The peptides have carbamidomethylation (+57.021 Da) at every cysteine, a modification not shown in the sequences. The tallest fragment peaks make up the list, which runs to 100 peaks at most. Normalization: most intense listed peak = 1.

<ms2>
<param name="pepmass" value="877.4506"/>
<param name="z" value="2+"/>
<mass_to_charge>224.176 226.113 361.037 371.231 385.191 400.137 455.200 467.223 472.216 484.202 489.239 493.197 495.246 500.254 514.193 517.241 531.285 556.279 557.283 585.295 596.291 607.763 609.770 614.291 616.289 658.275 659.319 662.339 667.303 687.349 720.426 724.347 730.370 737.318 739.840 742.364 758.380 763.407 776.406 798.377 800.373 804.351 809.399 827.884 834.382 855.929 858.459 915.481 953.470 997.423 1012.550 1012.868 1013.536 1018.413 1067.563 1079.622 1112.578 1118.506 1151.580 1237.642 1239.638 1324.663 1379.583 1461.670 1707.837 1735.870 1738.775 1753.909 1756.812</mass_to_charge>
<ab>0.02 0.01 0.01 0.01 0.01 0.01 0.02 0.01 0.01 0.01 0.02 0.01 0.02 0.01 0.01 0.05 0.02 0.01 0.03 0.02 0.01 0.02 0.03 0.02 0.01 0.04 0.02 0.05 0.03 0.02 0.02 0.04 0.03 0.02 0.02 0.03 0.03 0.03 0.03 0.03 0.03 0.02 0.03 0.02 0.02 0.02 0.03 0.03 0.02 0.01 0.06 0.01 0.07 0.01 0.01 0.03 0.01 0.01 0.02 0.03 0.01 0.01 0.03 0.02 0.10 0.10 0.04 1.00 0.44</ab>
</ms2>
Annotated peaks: 1012.550 (y10), 662.339 (y6), 517.241 (b5), 724.347 (b7-H2O), 742.364 (b7), 1237.642 (y12), 915.481 (y9), 776.406 (y15 2+), 858.459 (y8), 614.291 (b6), 596.291 (b6-H2O), 1324.663 (y13)
Rank 1: MALNSPQPGPVESELGK (prob. 90%)
Modifications: none; Elemental formula: C75H124N20O26S; Monoisotopic mass: 1752.8716 Da; Precursor error: +8.6 ppm; Protein match: Inositol 1,4,5-triphosphate receptor associated 1 (IRAG1, Q9Y6F6); Location: 308-324

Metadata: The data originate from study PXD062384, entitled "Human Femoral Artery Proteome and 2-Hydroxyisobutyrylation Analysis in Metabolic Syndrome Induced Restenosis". Sample source (organism): Homo sapiens. Proteins were cut into peptides with trypsin. Analysis was carried out on timsTOF Pro. Fragments with a clear isotope pattern were recalculated as singly charged ions.